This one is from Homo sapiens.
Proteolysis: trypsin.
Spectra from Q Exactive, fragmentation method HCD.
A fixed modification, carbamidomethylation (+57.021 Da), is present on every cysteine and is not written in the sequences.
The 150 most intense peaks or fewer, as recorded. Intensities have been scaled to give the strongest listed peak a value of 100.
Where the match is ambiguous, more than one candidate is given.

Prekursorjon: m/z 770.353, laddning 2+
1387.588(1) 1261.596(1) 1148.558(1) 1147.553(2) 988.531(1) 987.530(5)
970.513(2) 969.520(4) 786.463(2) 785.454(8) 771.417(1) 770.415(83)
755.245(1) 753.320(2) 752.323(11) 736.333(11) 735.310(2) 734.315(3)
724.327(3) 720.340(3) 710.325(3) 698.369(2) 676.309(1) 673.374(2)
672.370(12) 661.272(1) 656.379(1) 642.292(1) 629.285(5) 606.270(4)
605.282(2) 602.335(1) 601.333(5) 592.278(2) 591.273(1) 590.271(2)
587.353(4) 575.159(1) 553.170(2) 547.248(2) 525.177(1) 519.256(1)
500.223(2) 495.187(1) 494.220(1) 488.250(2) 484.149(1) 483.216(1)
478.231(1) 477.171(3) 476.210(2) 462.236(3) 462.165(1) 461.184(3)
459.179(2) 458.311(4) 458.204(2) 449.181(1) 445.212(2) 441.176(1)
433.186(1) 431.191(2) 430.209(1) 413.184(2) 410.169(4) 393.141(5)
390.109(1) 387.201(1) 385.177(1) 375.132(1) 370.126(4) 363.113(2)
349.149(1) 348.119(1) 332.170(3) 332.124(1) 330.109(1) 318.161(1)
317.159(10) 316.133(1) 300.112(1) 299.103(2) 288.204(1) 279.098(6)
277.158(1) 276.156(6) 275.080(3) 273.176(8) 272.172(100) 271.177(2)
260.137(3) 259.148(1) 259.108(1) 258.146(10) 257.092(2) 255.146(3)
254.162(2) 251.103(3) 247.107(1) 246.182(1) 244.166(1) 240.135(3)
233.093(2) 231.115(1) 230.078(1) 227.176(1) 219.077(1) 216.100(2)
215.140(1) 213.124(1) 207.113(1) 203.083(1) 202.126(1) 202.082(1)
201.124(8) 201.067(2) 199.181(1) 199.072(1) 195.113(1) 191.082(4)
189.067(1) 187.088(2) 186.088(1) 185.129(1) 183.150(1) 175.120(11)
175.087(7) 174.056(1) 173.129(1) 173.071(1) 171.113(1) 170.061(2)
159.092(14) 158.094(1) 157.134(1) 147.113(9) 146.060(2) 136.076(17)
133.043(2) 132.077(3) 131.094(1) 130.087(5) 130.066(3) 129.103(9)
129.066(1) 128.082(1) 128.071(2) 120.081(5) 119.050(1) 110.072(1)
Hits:
- YDNCW[Oxidation]LALTDPR, probability 0.90
Modifications: oxidation on W5
Calculated mass: 1538.6824 Da
Share of listed intensity explained: 41%
Backbone bonds with an ion: 10 of 11
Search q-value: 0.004
Organism: Homo sapiens
Order taken from the database: Y1-D2
Ions assigned: 272.172 = y2 | 136.076 = Y immonium | 159.092 = W immonium | 672.370 = y6 | 175.120 = y1 | 785.454 = y7 | 273.176 = y2 isotope | 279.098 = b2 | 601.333 = y5 | 393.141 = b3 | 987.530 = y8 | 969.520 = y8-H2O | 255.146 = y2-NH3 | 251.103 = a2 | 275.080 = int. NC | 363.113 = int. CW[Oxidation] | 553.170 = b4 | 673.374 = y6 isotope | 488.250 = y4 | 254.162 = y2-H2O | 1147.553 = y9 | 786.463 = y7 isotope | 133.043 = C(cam) immonium | 988.531 = y8 isotope | 202.082 = int. DN-CO | 375.132 = b3-H2O | 158.094 = y1-NH3 | 390.109 = int. DNC | 387.201 = y3 | 755.245 = b5 | 157.134 = int. LA-CO | 602.335 = y5 isotope | 230.078 = int. DN | 185.129 = int. LA | 1148.558 = y9 isotope | 1261.596 = y10 | 525.177 = a4 | 215.140 = int. LT